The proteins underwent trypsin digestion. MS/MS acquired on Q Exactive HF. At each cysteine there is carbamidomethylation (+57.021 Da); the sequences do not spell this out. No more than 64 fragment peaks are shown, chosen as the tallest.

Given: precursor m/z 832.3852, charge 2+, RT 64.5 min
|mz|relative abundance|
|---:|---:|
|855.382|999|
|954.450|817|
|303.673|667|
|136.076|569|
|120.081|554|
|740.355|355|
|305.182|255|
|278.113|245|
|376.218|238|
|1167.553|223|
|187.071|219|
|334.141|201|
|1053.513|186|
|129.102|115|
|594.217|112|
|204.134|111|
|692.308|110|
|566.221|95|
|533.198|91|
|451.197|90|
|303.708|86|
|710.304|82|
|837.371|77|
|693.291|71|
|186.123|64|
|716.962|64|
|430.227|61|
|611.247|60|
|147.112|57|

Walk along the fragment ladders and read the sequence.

The precursor is at m/z 832.3852, its charge is 2+, and its neutral mass is 1662.756 Da.

y-ion series, C-terminus onward, starting at 19.018 (water plus a proton):
y1 147.112: +128.094 = K
y2 204.134: +57.022 = G
y3 305.182: +101.048 = T
y4 376.218: +71.036 = A
y? 740.355: +364.137 = an unresolved gap
y? 855.382: +115.027 = tentatively D
y? 954.450: +99.068 = V
y? 1053.513: +99.063 = V
y? 1167.553: +114.040 = N
From the last y ion up to MH+: 496.21 = an unresolved gap

We read the b series from the N-terminus, starting from a proton (1.007):
b? 187.071: +186.064 = possibly W, or A + D, or E + G
b? 334.141: +147.070 = F
b? 611.247: +277.106 = possibly N + Y
b? 710.304: +99.057 = V

Given the precursor mass, the b ion at 334.141 and the y ion at 1167.553 break bonds that are 163.08 apart: Y

Putting the steps together: [gap 186.064]FYNVV[gap 115.027][gap 364.137]ATGK. This is not a full sequence.

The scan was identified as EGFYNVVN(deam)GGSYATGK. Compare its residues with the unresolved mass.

The gap of 186.064 is EG, calculated 186.064.
The gap of 115.027 is N(deam), calculated 115.027.
The gap of 364.137 is GGSY, calculated 364.138.
Total: 1662.753 Da calculated, 1662.756 Da from the precursor.

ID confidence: 99%
Marked peaks:
m/z 855.382: y9
m/z 954.450: y10
m/z 136.076: imm(Y)
m/z 120.081: imm(F)
m/z 740.355: y8
m/z 305.182: y3
m/z 278.113: YN internal
m/z 376.218: y4
m/z 1167.553: y12
m/z 187.071: b2
m/z 334.141: b3
m/z 1053.513: y11
m/z 129.102: y1-H2O
m/z 594.217: b5-NH3
m/z 204.134: y2
m/z 692.308: b6-H2O
m/z 710.304: b6
m/z 837.371: y9-H2O
m/z 693.291: b6-NH3
m/z 186.123: y2-H2O
m/z 611.247: b5
m/z 147.112: y1